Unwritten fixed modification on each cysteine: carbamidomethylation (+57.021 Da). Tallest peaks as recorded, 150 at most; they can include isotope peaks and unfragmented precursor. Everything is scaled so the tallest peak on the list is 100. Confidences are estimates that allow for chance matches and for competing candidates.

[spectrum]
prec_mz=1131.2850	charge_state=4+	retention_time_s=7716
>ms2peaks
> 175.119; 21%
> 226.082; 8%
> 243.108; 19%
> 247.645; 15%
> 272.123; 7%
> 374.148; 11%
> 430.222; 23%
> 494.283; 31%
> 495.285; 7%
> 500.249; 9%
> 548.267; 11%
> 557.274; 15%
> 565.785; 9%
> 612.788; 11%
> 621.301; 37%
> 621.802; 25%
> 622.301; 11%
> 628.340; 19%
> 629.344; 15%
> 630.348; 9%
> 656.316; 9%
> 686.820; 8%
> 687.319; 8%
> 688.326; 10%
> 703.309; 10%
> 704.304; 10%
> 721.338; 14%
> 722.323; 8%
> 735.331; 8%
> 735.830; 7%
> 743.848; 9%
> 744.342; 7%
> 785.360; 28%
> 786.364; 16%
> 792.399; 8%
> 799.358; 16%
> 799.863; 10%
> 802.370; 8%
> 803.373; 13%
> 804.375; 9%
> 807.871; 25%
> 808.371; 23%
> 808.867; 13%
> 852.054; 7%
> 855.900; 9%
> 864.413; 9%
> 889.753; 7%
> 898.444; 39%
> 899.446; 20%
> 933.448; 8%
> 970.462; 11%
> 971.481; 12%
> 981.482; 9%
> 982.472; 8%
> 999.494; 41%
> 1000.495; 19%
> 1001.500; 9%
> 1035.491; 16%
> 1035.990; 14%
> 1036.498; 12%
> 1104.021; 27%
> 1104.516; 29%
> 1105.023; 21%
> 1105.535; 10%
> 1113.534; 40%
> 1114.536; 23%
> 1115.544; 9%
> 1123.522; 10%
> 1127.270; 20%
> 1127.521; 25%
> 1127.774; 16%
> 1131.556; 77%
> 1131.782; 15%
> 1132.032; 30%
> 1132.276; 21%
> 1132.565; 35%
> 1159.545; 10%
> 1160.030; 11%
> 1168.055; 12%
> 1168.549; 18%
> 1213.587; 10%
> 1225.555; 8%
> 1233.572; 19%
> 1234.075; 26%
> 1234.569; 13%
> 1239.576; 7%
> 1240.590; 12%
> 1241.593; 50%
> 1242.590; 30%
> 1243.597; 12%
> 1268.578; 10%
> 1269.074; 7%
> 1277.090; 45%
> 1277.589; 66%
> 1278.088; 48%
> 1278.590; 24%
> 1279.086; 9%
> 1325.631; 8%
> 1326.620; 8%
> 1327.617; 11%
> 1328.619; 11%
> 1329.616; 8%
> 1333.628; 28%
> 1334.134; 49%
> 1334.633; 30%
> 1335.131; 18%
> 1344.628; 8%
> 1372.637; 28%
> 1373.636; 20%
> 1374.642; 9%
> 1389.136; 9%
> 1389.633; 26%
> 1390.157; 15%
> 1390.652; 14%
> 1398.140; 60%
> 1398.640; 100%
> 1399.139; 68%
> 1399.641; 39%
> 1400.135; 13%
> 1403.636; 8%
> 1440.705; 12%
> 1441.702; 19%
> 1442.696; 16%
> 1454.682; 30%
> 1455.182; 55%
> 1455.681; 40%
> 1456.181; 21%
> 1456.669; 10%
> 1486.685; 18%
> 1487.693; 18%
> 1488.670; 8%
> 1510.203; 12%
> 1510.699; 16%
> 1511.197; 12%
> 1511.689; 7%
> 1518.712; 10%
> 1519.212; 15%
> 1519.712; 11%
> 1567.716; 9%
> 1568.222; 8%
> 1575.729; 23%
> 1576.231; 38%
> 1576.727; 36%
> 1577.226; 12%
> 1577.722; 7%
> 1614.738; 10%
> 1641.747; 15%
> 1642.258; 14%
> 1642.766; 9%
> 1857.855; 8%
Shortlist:
* CLRPEELTNQMNQIEISMQHEQLEESFQELVEDYRR, 99%
Modifications: only the fixed ones
Calculated mass: 4521.0999 Da
Bonds covered: 20 of 35
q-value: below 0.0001
Source protein: Histone acetyltransferase type B catalytic subunit (HAT1, O14929)
Position in protein: 376-411
Taxon: Homo sapiens
Observed mass: 4521.111 Da
Residues whose order the peaks leave open: C1-R3, P4-E5, E21-E25, S26-D33, Y34-R35
Fragment ions: y1 = 175.119, internal NQ = 243.108, y3++ = 247.645, internal NQM = 374.148, b3 = 430.222, y3 = 494.283, y3 M+1 = 495.285, b8++ = 500.249, b9-H2O++ = 548.267, b9++ = 557.274, b10-NH3++ = 612.788, b10++ = 621.301, b10++ M+1 = 621.802, b10++ M+2 = 622.301, b5 = 656.316, b11++ = 686.820, b11++ M+1 = 687.319, b12-NH3++ = 735.331, b12-NH3++ M+1 = 735.830, b12++ = 743.848, b6 = 785.360, b6 M+1 = 786.364, b13-NH3++ = 799.358, b13-NH3++ M+1 = 799.863, b13++ = 807.871, b13++ M+1 = 808.371, b13++ M+2 = 808.867, b14-NH3++ = 855.900, b14++ = 864.413, b7 = 898.444, b7 M+1 = 899.446, b8-H2O = 981.482, b8-NH3 = 982.472, b8 = 999.494, b8 M+1 = 1000.495, b8 M+2 = 1001.500, y16++ = 1035.491, y16++ M+1 = 1035.990, y16++ M+2 = 1036.498, y17++ = 1104.021, y17++ M+1 = 1104.516, y17++ M+2 = 1105.023, b9 = 1113.534, b9 M+1 = 1114.536, b9 M+2 = 1115.544, y18-NH3++ = 1159.545, y18++ = 1168.055, y18++ M+1 = 1168.549, y19++ = 1233.572, y19++ M+1 = 1234.075, y19++ M+2 = 1234.569, b10 = 1241.593, b10 M+1 = 1242.590, b10 M+2 = 1243.597, y20-NH3++ = 1268.578, y20-NH3++ M+1 = 1269.074, y20++ = 1277.090, y20++ M+1 = 1277.589, y20++ M+2 = 1278.088, y20++ M+3 = 1278.590, y21++ = 1333.628, y21++ M+1 = 1334.134, y21++ M+2 = 1334.633, y21++ M+3 = 1335.131, b11 = 1372.637, b11 M+1 = 1373.636, b11 M+2 = 1374.642, y22-H2O++ = 1389.136, y22-NH3++ = 1389.633, y22++ = 1398.140, y22++ M+1 = 1398.640, y22++ M+2 = 1399.139, y22++ M+3 = 1399.641, b23-NH3++ = 1403.636, y11 = 1441.702, y11 M+1 = 1442.696, y23++ = 1454.682, y23++ M+1 = 1455.182, y23++ M+2 = 1455.681, y23++ M+3 = 1456.181, b12 = 1486.685, b12 M+1 = 1487.693, y24-NH3++ = 1510.203, y24-NH3++ M+1 = 1510.699, y24-NH3++ M+2 = 1511.197, y24-NH3++ M+3 = 1511.689, y24++ = 1518.712, y24++ M+1 = 1519.212, y24++ M+2 = 1519.712, y25++ = 1575.729, y25++ M+1 = 1576.231, y25++ M+2 = 1576.727, y25++ M+3 = 1577.226, b13 = 1614.738

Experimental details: The biological material was derived from Homo sapiens. Digestion was done with trypsin. Acquisition was done on Q Exactive HF.